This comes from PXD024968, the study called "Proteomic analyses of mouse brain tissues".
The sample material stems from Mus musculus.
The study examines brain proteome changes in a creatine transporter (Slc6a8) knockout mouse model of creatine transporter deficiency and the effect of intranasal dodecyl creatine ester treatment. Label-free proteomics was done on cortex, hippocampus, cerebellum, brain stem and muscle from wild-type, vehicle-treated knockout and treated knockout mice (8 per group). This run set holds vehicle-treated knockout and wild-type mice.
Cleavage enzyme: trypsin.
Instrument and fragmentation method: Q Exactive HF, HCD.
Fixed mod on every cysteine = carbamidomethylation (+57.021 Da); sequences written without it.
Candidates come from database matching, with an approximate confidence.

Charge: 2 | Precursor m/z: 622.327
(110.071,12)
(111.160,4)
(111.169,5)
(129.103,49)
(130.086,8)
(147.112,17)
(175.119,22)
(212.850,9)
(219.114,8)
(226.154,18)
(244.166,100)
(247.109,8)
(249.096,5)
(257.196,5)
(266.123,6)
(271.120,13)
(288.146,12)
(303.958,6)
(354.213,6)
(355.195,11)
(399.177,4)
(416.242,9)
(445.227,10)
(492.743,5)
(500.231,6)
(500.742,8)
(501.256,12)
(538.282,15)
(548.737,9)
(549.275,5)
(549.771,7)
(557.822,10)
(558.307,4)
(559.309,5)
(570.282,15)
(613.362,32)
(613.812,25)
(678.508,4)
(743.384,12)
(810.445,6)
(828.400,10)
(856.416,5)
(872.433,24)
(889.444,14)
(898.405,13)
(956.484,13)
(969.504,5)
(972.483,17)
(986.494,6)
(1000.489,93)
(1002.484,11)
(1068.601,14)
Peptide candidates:
1. MRKPTEEQPK	near certain, 99%
Molecular formula: C52H90N16O17S | Theoretical neutral mass: 1242.6391 Da | Cleavages seen: 6 of 9 | Source protein: Triadin (Trdn, E9Q9K5) | Protein positions: 378-387 | Precursor neutral mass: 1242.639 Da | Residues the ladder does not order: M1-R2, P4-E6
Ions assigned: y1 147.112; y2 244.166; y7 828.400; b2 288.146; b3 416.242; b6 743.384; b7 872.433; b8 1000.489; b8++ 500.742; b9++ 549.275; y1-H2O 129.103; y1-NH3 130.086; y2-H2O 226.154; y3-H2O 354.213; y3-NH3 355.195; b2-NH3 271.120; a8 972.483; p-NH3++ 613.812